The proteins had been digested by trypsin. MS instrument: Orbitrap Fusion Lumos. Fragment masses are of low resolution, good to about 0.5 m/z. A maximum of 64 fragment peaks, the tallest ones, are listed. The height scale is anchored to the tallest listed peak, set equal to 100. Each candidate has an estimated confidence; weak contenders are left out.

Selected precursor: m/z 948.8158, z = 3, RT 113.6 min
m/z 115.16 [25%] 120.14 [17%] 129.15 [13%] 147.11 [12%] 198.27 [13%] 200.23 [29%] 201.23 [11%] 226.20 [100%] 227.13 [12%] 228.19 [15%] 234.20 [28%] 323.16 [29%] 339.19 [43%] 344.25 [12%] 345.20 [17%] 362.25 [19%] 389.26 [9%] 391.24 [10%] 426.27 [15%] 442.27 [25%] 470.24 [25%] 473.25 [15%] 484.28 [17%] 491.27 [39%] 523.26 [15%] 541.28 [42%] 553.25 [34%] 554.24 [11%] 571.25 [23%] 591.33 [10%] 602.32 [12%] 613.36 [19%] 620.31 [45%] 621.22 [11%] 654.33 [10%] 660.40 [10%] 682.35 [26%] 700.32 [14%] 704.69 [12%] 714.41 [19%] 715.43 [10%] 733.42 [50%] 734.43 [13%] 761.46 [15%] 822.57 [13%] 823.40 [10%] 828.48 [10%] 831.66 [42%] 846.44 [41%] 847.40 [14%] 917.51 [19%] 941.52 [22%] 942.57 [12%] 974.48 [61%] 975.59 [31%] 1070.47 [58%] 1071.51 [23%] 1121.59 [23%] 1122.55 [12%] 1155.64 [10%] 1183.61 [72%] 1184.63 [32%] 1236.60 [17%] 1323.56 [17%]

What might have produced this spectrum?
(-17.03)-QPNFTEKLELPQLSDFGALLEEQSK, near certain, 99%

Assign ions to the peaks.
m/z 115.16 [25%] [?] 120.14 [17%] [immonium F] 129.15 [13%] [y1-H2O+] 147.11 [12%] [y1+] 198.27 [13%] [?] 200.23 [29%] [?] 201.23 [11%] [?] 226.20 [100%] [?] 227.13 [12%] [?] 228.19 [15%] [?] 234.20 [28%] [y2+] 323.16 [29%] [b3+] 339.19 [43%] [?] 344.25 [12%] [y3-H2O+] 345.20 [17%] [y3-NH3+] 362.25 [19%] [y3+] 389.26 [9%] [?] 391.24 [10%] [?] 426.27 [15%] [?] 442.27 [25%] [a4+] 470.24 [25%] [b4+] 473.25 [15%] [y4-H2O+] 484.28 [17%] [?] 491.27 [39%] [y4+] 523.26 [15%] [?] 541.28 [42%] [?] 553.25 [34%] [b5-H2O+] 554.24 [11%] [?] 571.25 [23%] [b5+] 591.33 [10%] [?] 602.32 [12%] [y5-H2O+] 613.36 [19%] [?] 620.31 [45%] [y5+] 621.22 [11%] [y5+ M+1] 654.33 [10%] [?] 660.40 [10%] [?] 682.35 [26%] [b6-H2O+] 700.32 [14%] [b6+] 704.69 [12%] [?] 714.41 [19%] [?] 715.43 [10%] [?] 733.42 [50%] [y6+] 734.43 [13%] [y6+ M+1] 761.46 [15%] [b13++] 822.57 [13%] [y15-H2O++] 823.40 [10%] [?] 828.48 [10%] [b7+ or y7-H2O+] 831.66 [42%] [y15++] 846.44 [41%] [y7+] 847.40 [14%] [y7+ M+1] 917.51 [19%] [y8+] 941.52 [22%] [b8+] 942.57 [12%] [b8+ M+1] 974.48 [61%] [y9+] 975.59 [31%] [y9+ M+1] 1070.47 [58%] [b9+] 1071.51 [23%] [b9+ M+1] 1121.59 [23%] [y10+] 1122.55 [12%] [y10+ M+1] 1155.64 [10%] [a10+] 1183.61 [72%] [b10+] 1184.63 [32%] [b10+ M+1] 1236.60 [17%] [y11+] 1323.56 [17%] [y12+]

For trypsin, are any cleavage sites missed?
n = 1; after K7.

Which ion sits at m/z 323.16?
At m/z 323.16 the ion is b3+, which denotes the first 3 residues (QPN), charge 1+.

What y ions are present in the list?
y1, y2, y3, y4, y5, y6, y7, y8, y9, y10, y11, y12 and y15.

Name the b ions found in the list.
b3, b4, b5, b6, b8, b9, b10 and b13.